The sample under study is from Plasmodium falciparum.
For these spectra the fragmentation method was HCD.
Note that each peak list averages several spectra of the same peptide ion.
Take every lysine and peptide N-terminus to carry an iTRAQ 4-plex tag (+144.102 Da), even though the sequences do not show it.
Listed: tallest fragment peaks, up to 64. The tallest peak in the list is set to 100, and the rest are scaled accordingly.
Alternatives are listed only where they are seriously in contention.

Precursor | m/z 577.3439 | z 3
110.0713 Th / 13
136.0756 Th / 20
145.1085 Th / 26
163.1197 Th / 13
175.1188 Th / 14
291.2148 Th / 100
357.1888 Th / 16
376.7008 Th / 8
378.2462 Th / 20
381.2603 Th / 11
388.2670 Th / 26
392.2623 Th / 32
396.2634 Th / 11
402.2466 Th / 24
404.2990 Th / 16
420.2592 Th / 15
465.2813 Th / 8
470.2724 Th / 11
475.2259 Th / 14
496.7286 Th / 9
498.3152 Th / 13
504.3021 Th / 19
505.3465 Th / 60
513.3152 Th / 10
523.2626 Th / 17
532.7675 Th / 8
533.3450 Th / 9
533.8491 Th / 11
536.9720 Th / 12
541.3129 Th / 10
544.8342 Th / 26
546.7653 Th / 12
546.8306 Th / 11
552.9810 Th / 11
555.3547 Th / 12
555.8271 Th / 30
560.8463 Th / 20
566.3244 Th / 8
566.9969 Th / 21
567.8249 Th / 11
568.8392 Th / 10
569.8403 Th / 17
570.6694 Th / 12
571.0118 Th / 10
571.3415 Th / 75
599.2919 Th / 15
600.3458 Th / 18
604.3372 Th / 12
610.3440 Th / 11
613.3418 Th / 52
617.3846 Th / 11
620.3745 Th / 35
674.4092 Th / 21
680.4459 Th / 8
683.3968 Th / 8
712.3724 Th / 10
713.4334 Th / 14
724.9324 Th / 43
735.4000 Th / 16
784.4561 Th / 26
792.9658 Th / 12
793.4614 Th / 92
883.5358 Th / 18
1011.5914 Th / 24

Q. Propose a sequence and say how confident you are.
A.
#1 HTNILKDDITK [99%]

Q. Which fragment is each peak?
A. y_1 at 291.21 | y_2 at 392.26 | y_3 at 505.35 | y_4 at 620.37 | y_5 at 735.40 | y_6^2 at 504.30 | y_7^2 at 560.85 | y_8^2 at 617.38 | y_9^2 at 674.41 | y_10^2 at 724.93 | b_4 at 610.34 | b_6^2 at 498.32 | b_7^2 at 555.83 | b_8^2 at 613.34 | b_8-18^2 at 604.34 | precursor-18^3 at 571.34 | imm. H at 110.07 | cleaved tag at 145.11

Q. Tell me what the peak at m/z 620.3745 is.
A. It is y_4 at m/z 620.3745: the last 4 residues (DITK), charge 1+.